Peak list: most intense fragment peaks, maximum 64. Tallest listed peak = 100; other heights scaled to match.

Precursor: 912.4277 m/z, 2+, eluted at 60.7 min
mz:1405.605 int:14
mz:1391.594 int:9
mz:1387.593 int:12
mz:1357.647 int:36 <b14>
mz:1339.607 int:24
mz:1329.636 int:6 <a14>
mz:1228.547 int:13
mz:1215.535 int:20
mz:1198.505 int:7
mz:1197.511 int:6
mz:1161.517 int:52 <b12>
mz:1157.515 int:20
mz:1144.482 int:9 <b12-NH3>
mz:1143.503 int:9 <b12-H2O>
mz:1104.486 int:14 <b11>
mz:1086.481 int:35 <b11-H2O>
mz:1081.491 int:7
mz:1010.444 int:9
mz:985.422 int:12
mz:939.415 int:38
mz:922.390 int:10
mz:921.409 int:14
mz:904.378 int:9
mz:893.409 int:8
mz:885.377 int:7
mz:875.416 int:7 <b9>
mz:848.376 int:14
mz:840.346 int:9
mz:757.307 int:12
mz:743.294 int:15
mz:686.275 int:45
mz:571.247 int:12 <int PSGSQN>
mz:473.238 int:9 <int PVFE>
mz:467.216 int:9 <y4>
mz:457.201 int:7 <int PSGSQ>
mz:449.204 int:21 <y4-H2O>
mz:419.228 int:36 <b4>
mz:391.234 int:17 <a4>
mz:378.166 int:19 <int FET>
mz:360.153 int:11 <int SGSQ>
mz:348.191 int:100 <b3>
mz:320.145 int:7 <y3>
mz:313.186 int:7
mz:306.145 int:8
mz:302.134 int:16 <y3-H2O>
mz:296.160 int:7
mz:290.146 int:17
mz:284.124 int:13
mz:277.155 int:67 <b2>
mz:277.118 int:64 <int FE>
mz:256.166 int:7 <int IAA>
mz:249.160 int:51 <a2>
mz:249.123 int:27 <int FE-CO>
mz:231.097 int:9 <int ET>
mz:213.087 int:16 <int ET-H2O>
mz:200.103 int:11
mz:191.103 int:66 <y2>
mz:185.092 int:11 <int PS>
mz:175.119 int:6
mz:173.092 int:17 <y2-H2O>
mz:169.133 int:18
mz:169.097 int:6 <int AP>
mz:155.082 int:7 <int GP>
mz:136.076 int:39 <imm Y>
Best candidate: YIAAPSGSQNDGPVFETA
Confidence in the match: 99%
Formula: C80H118N20O29 | Matched intensity: 66% | Bond coverage: 9 of 17 | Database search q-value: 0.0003 | Protein match: MGS-like domain-containing protein (SMACR_05730, A0A8S8ZBR0) | Protein positions: 560-577 | Taxon: Sordaria macrospora | Observed mass: 1822.841 Da | Termini: one end was not made by the enzyme | Order not fixed by the main ion series: Y1-I2, P5-Q9, N10-D11, P13-V14, T17-A18

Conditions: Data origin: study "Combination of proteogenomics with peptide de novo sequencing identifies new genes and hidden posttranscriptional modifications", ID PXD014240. Sample: Sordaria macrospora. Sample details: strain: R19027 (wild type); genotype: wild type; genome: PRJNA391581; material: mycelium; time: 7 days; medium: BMM liquid medium; method: trypsin digestion, pH 8. Proteins were digested with trypsin.